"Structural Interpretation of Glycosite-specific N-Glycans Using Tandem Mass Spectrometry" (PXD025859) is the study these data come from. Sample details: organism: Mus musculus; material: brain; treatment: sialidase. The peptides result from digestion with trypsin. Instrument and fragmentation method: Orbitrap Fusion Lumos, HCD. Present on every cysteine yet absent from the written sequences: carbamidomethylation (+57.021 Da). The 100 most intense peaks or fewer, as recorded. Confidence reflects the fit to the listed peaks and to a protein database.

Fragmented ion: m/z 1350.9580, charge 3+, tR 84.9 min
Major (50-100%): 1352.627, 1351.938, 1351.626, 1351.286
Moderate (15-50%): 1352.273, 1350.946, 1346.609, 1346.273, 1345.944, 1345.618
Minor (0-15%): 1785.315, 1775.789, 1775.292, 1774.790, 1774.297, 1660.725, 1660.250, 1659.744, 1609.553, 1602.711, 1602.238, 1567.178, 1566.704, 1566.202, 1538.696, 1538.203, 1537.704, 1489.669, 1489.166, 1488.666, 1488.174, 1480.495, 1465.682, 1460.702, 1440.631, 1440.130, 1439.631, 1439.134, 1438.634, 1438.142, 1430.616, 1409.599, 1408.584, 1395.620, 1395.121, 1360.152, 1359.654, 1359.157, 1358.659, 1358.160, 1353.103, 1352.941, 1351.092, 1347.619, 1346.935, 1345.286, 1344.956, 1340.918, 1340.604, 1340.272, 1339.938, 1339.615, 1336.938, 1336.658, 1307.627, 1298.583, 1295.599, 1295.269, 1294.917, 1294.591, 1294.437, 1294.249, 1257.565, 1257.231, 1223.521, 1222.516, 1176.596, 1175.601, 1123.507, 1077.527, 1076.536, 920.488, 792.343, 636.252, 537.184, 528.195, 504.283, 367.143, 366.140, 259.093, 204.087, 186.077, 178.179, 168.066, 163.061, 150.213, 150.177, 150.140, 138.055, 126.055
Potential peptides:
* GILGYTEDQVVSCDFNSN[Deamidated]SHSSTFDAGAGIALNDNFVK - low
* GILGYTEDQVVSCDFN[Deamidated]SNSHSSTFDAGAGIALNDNFVK - very low
Measured neutral mass: 4049.852 Da
Explained peaks for the first candidate: 504.283 = b5, 537.184 = int. CDFN, 920.488 = y8, 1076.536 = b10, 1175.601 = b11, 1176.596 = b11 M+1, 1294.249 = y36^3, 1294.591 = y36^3 M+1, 1294.917 = y36^3 M+2, 1344.956 = parent-18^3, 1345.286 = parent-18^3 M+1, 1345.618 = parent-18^3 M+2, 1345.944 = parent-18^3 M+3, 1395.121 = y26^2, 1395.620 = y26^2 M+1, 1408.584 = b26-17^2, 1438.634 = y27^2, 1439.134 = y27^2 M+1, 1439.631 = y27^2 M+2, 1440.130 = y27^2 M+3, 1488.174 = y28^2, 1488.666 = y28^2 M+1, 1489.166 = y28^2 M+2, 1489.669 = y28^2 M+3, 1537.704 = b14, 1538.696 = b14 M+1, 1566.202 = b30^2, 1566.704 = b30^2 M+1, 1774.297 = y33^2, 1774.790 = y33^2 M+1, 1775.292 = y33^2 M+2, 1775.789 = y33^2 M+3